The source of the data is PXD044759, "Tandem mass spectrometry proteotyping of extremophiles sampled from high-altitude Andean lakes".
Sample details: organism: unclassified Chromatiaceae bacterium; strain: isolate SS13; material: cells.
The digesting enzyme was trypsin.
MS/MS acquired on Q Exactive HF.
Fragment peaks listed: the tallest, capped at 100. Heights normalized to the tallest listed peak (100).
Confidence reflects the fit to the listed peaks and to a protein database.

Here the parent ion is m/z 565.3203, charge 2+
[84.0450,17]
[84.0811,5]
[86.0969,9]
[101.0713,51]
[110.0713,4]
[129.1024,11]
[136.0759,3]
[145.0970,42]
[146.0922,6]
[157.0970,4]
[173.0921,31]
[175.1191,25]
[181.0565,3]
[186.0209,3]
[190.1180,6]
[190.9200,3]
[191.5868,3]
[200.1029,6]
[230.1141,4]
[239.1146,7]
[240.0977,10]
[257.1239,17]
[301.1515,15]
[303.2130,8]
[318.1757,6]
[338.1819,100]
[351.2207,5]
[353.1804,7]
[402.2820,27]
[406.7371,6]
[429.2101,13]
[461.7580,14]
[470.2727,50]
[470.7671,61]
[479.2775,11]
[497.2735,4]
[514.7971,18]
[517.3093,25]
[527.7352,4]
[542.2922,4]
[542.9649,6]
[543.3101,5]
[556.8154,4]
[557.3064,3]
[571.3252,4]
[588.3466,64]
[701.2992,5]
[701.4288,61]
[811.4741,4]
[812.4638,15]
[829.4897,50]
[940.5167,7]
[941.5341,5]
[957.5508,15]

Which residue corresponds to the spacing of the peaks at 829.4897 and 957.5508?
The residue mass of glutamine (Q) is 128.0586, which matches the gap of 128.0611.

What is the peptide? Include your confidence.
TAQQLADVRK
Est. probability: 99%

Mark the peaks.
84.0450 imm(Q-NH3) | 84.0811 imm(K-NH3) | 86.0969 imm(L/I) | 101.0713 imm(Q) | 129.1024 y1-H2O | 145.0970 a2 | 173.0921 b2 | 200.1029 int. AQ | 257.1239 int. QQ | 301.1515 b3 | 303.2130 y2 | 351.2207 y6++ | 402.2820 y3 | 406.7371 y7-NH3++ | 429.2101 b4 | 470.2727 y8-H2O++ | 470.7671 y8-NH3++ | 479.2775 y8++ | 514.7971 y9++ | 517.3093 y4 | 542.2922 b5 | 571.3252 y5-NH3 | 588.3466 y5 | 701.4288 y6 | 811.4741 y7-H2O | 812.4638 y7-NH3 | 829.4897 y7 | 940.5167 y8-NH3 | 957.5508 y8